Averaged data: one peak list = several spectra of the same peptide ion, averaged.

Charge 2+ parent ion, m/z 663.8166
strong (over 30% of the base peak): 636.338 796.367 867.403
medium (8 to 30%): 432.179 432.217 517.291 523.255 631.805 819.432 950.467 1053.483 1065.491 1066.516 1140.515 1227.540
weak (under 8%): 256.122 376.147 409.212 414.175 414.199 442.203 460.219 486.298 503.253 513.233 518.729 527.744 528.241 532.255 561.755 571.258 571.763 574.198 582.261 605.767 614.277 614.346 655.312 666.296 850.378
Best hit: VSSWAC(cam)INFSR
How sure: 99%
Theoretical neutral mass: 1325.6187 Da; Intensity explained: 75%; Bonds covered: 8 of 10; Residues the ladder does not order: F9-R11
Peak annotations:
| m/z | ion |
|---|---|
| 867.403 | y7 |
| 796.367 | y6 |
| 636.338 | y5 |
| 523.255 | y4 |
| 1140.515 | y9 |
| 1053.483 | y8 |
| 1227.540 | y10 |
| 432.179 | internal SSWA |
| 432.217 | a4 |
| 518.729 | y8-NH3²⁺ |
| 850.378 | y7-NH3 |
| 409.212 | y3 |
| 460.219 | b4 |
| 256.122 | b3-H2O |
| 561.755 | y9-H2O²⁺ |
| 442.203 | b4-H2O |
| 614.277 | y10²⁺ |
| 513.233 | b5-H2O |
| 605.767 | y10-NH3²⁺ |

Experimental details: Organism of origin: Zea mays. Fragmentation mode: CID.